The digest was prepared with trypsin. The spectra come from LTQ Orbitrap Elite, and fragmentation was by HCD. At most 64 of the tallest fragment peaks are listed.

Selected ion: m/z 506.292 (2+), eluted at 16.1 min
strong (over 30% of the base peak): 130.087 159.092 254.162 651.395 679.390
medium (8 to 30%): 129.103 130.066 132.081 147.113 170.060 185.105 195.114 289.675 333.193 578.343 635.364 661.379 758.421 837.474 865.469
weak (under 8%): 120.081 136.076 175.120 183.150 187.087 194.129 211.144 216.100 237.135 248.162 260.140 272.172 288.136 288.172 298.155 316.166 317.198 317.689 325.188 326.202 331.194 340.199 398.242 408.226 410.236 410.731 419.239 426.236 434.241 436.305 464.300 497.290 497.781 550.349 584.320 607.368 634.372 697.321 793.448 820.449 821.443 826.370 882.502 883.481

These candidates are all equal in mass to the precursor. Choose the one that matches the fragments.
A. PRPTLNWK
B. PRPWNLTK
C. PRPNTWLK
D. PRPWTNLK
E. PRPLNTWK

Option E. Count the b and y ions that match: 8 for A, 6 for B, 5 for C, 5 for D and 11 for E.

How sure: almost certain
Fragment assignments:
147.113 → y1
333.193 → y2
434.241 → y3
758.421 → y6
254.162 → b2
464.300 → b4
578.343 → b5
289.675 → b5²⁺
679.390 → b6
340.199 → b6²⁺
865.469 → b7
129.103 → y1-H2O
130.087 → y1-NH3
316.166 → y2-NH3
237.135 → b2-NH3
331.194 → b6-H2O²⁺
436.305 → a4
550.349 → a5
651.395 → a6
837.474 → a7
497.290 → p-H2O²⁺
497.781 → p-NH3²⁺
183.150 → PL-CO internal
211.144 → PL internal
216.100 → NT internal
260.140 → TW-CO internal
288.136 → TW internal
325.188 → PLN internal
426.236 → PLNT internal
159.092 → imm W